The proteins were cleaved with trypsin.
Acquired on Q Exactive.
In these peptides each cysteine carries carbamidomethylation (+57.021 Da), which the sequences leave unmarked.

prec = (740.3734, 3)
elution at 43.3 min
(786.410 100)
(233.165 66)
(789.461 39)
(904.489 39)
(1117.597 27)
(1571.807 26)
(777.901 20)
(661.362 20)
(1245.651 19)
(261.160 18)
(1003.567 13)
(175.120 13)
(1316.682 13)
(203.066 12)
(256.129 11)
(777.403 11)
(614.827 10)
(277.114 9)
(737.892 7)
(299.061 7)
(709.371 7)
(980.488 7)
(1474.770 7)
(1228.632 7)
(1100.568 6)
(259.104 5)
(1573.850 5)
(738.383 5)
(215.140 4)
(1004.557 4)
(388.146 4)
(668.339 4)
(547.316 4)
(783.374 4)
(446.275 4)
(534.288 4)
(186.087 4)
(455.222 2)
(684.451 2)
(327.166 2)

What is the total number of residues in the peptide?
Number of residues: 21.

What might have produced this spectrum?
FLSDGQPGTAQNVDKNTSLAR
Estimated confidence: 99%

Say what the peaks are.
m/z 786.410: y15++
m/z 233.165: a2
m/z 789.461: y7
m/z 904.489: y8
m/z 1117.597: y10
m/z 1571.807: y15
m/z 777.901: y15-NH3++
m/z 661.362: y6
m/z 1245.651: y11
m/z 261.160: b2
m/z 1003.567: y9
m/z 175.120: y1
m/z 1316.682: y12
m/z 203.066: int(SD)
m/z 256.129: int(PGT)
m/z 777.403: y15-H2O++
m/z 614.827: y11-NH3++
m/z 737.892: y14++
m/z 709.371: y13++
m/z 1474.770: y14
m/z 1228.632: y11-NH3
m/z 1100.568: y10-NH3
m/z 388.146: int(SDGQ)
m/z 547.316: y5
m/z 446.275: y4
m/z 186.087: int(GQ)
m/z 455.222: int(PGTAQ)
m/z 327.166: int(PGTA)

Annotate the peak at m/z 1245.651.
Assignment for m/z 1245.651: y11, i.e. the last 11 residues (QNVDKNTSLAR), charge 1+.

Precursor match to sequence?
The computed m/z is 740.3732; the error is therefore +0.2 ppm.

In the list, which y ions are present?
y1, y4, y5, y6, y7, y8, y9, y10, y11, y12, y13, y14 and y15.

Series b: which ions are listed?
b2.